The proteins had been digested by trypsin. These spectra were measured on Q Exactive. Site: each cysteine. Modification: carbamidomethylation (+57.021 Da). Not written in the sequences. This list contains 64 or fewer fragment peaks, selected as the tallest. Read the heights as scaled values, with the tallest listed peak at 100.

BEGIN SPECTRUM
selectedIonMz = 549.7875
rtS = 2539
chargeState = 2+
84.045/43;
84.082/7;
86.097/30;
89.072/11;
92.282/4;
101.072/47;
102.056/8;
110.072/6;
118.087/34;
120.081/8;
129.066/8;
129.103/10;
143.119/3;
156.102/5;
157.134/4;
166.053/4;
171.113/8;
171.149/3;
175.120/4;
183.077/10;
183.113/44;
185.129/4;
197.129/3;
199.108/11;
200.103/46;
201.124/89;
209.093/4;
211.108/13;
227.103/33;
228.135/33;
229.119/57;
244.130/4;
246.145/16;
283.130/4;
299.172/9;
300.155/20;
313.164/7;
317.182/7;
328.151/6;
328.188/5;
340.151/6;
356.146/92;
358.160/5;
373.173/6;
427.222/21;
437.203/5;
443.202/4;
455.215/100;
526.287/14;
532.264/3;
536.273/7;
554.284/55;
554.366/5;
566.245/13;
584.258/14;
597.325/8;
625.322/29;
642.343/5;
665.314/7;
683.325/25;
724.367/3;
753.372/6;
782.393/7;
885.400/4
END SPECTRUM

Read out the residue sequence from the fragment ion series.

The precursor is at m/z 549.7875, its charge is 2+, and its neutral mass is 1097.560 Da.

y fragments, read from the C-terminus, starting with one water and one proton (19.018):
y1 118.087: +99.069 = V
y2 246.145: +128.058 = Q
y3 317.182: +71.037 = A
Beyond the last y ion, up to the whole peptide (MH+): 781.39 = unidentified residues

Beginning at a proton (1.007), read the b ions from the N-terminus:
b2 229.119: +228.112 = perhaps D + L/I, or E + V, or M + P (order unknown)
b4 455.215: +226.096 = perhaps E + P (order unknown)
b5 584.258: +129.043 = E
b6 683.325: +99.067 = V
b7 782.393: +99.068 = V
The gap from the last b ion to the whole peptide (MH+, less water) is 298.16, which corresponds to unidentified residues

That gives [228.112 Da][226.096 Da]EVVAQV; these steps do not settle the rest.

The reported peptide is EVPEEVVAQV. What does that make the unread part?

- EV: calculated 228.111, observed 228.112
- PE: calculated 226.095, observed 226.096
Its calculated mass is 1097.560 Da, and the precursor gives 1097.560.

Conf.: near certain, 99%
Peaks accounted for: 455.215 -> b4 | 356.146 -> internal PEE | 201.124 -> a2 | 229.119 -> b2 | 554.284 -> internal PEEVV | 101.072 -> Imm-Q | 84.045 -> Imm-E-H2O | 118.087 -> y1 | 228.135 -> y2-H2O | 625.322 -> internal PEEVVA | 683.325 -> b6 | 427.222 -> a4 | 300.155 -> y3-NH3 | 246.145 -> y2 | 584.258 -> b5 | 566.245 -> b5-H2O | 211.108 -> b2-H2O | 299.172 -> y3-H2O | 102.056 -> a1 | 782.393 -> b7 | 665.314 -> b6-H2O | 317.182 -> y3 | 340.151 -> internal EEV-H2O | 358.160 -> internal EEV | 437.203 -> b4-H2O | 328.188 -> internal EVV